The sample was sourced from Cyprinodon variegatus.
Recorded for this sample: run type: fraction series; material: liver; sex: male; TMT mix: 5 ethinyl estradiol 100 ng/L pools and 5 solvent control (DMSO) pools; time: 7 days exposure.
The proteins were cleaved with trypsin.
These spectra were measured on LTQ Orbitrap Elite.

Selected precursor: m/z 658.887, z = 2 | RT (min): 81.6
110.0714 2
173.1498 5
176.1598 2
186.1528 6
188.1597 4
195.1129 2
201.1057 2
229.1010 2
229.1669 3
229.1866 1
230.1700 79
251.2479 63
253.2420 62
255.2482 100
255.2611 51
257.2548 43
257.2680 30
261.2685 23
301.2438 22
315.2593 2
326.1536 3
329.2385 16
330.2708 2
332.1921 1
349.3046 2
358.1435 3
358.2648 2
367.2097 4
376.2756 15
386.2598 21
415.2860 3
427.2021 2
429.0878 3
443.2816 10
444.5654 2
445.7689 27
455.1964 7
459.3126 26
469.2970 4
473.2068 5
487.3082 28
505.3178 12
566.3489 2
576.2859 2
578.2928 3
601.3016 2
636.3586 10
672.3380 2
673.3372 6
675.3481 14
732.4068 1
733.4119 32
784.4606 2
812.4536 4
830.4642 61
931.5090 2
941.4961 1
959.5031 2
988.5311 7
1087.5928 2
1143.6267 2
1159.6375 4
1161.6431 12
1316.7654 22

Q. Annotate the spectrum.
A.
- 230.1700: intact tag
- 301.2438: a1
- 326.1536: internal PPM
- 329.2385: b1
- 358.1435: internal PME
- 358.2648: a2
- 367.2097: y4++
- 376.2756: y1
- 386.2598: b2
- 427.2021: internal TPPM
- 455.1964: internal PPME
- 459.3126: a3
- 469.2970: b3-H2O
- 487.3082: b3
- 505.3178: y2
- 566.3489: b4-H2O
- 636.3586: y3
- 733.4119: y4
- 784.4606: a6
- 812.4536: b6
- 830.4642: y5
- 931.5090: y6
- 941.4961: b7
- 988.5311: y7
- 1316.7654: p

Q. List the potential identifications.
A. [+229.1629]-VGTPPMEK[+229.1629]
Probability: 0.99

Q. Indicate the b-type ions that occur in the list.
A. b1, b2, b3, b6 and b7.

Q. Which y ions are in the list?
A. y1, y2, y3, y4, y5, y6 and y7.

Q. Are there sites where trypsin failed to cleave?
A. Count: 0.